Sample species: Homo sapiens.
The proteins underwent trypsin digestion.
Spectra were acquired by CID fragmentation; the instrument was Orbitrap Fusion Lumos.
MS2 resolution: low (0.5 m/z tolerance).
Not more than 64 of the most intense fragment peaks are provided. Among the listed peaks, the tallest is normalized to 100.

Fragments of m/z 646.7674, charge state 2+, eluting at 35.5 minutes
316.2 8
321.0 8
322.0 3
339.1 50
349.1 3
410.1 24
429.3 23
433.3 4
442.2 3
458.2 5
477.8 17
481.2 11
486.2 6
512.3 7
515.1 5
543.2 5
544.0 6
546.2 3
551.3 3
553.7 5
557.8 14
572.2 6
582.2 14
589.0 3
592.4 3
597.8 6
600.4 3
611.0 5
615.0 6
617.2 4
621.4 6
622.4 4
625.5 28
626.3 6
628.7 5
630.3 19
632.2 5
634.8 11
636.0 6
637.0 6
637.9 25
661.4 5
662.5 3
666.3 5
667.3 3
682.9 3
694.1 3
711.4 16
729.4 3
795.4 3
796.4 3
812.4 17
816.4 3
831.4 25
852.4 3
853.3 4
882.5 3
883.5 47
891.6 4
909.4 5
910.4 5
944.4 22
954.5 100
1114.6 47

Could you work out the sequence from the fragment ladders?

The neutral mass of the precursor (m/z 646.7674, 2+) is 1291.520 Da.

y ladder, starting at 19.018 for water plus a proton, read from the C-terminus:
y2 339.1: +320.1 = perhaps C(+57.02) + C(+57.02)
y3 410.1: +71.0 = A
y4 481.2: +71.1 = A
y5 582.2: +101.0 = T
y6 729.4: +147.2 = F
y7 816.4: +87.0 = S
What is left from the last y ion to MH+: 476.1 = a gap consistent with C(+57.02) + S, after taking off the terminal +229.16

b series from the N-terminal end, starting value H+ (1.007):
b(n) 711.4: +710.4 = a gap, not read here
b(n) 812.4: +101.0 = T
b(n) 883.5: +71.1 = A
b(n) 954.5: +71.0 = A
b(n) 1114.6: +160.1 = C(+57.02)
MH+ minus water minus the last b ion: 159.9 = C(+57.02)

Partial sequence: [gap 476.1]SFTAAC(cam)C(cam).

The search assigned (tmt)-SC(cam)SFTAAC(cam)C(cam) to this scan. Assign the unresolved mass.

- (tmt)-SC(cam): calculated 476.226, observed 476.1
Total: 1291.520 Da calculated, 1291.520 Da from the precursor.

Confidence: almost certain
Peak labels:
mz,ion
321.0,y2-H2O
339.1,y2
410.1,y3
481.2,y4
582.2,y5
637.9,parent-H2O++
711.4,b4
729.4,y6
812.4,b5
816.4,y7
883.5,b6
954.5,b7
1114.6,b8